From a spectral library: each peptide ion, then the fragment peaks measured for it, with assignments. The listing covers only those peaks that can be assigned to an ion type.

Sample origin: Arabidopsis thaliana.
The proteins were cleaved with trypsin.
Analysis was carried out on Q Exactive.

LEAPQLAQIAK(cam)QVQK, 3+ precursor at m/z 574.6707
> 1183.720	52 y10+
> 1070.636	67 y9+
> 999.599	37 y8+
> 982.577	16 y8-NH3+
> 871.541	32 y7+
> 758.457	45 y6+
> 740.441	51 y13++
> 704.923	100 y12++
> 696.410	13 y12-NH3++
> 687.418	26 y5+
> 656.390	17 y11++
> 651.384	9 int PQLAQI
> 647.884	18 y11-NH3++
> 592.371	18 y10++
> 538.300	13 int PQLAQ
> 535.822	11 y9++
> 521.277	5 b5-H2O+
> 502.300	10 y4+
> 498.306	5 int QIAK(cam)
> 484.292	6 y4-H2O+
> 470.282	43 y12+++
Probability correct: 90%